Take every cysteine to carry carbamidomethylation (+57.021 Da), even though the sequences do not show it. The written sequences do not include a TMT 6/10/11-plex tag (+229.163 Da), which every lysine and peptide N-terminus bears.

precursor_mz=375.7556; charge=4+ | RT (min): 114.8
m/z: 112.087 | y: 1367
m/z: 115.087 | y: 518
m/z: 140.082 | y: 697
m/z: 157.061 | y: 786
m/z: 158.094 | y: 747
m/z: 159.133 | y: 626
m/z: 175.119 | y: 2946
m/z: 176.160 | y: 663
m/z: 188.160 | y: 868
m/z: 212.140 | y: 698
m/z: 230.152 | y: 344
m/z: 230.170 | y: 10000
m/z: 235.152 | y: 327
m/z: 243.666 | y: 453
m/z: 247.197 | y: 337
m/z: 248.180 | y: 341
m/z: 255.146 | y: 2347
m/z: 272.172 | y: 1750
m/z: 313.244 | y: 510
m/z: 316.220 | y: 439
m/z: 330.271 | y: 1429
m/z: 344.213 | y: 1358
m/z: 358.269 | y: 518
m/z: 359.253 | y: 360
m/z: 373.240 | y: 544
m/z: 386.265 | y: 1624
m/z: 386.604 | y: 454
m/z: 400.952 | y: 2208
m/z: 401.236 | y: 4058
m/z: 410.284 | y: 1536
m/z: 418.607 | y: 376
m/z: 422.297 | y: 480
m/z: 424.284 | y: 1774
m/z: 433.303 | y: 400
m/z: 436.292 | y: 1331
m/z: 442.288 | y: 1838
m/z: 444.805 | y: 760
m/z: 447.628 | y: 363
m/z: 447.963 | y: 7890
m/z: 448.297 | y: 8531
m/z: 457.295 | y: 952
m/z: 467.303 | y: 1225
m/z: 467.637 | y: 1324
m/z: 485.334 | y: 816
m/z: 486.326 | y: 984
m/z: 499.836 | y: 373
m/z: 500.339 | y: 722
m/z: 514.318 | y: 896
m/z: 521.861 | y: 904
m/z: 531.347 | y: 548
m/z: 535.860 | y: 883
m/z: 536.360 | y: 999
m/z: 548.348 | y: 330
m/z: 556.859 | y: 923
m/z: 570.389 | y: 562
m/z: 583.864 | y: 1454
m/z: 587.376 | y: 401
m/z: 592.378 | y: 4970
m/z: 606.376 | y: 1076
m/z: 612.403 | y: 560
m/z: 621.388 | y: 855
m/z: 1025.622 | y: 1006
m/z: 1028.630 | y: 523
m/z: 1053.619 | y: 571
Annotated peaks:
175.119: y1 +R
272.172: y2 +P
344.213: b1 +N
401.236: b2 +G
514.318: b3 +I
436.292: b4²⁺ +K
410.284: b5³⁺ +K
158.094: y1-NH3
255.146: y2-NH3
612.403: y3-NH3
485.334: y4-NH3²⁺
570.389: y6-NH3²⁺
316.220: a1
373.240: a2
486.326: a3
112.087: immonium R-NH3
230.170: intact tag
Leading candidate: NGIKKPR
ID confidence: 99%
Next best: none found
Modified residues: only the fixed ones
Elemental formula: C59[13C]12H125N16[15N]3O15
Theoretical neutral mass: 1498.9916 Da
Precursor error: +1.1 ppm
Explained intensity: 36%
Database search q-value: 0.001
Residues whose order the peaks leave open: none

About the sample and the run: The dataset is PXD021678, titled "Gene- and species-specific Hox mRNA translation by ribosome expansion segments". The sample derives from Mus musculus. Sample conditions: strain: C3H/10T1/2; material: cell lysate; extract: 4xS1m aptamer RNA pulldown, RNase A eluate. Enzyme: trypsin. Mass spectrometer LTQ Orbitrap Elite, fragmentation HCD.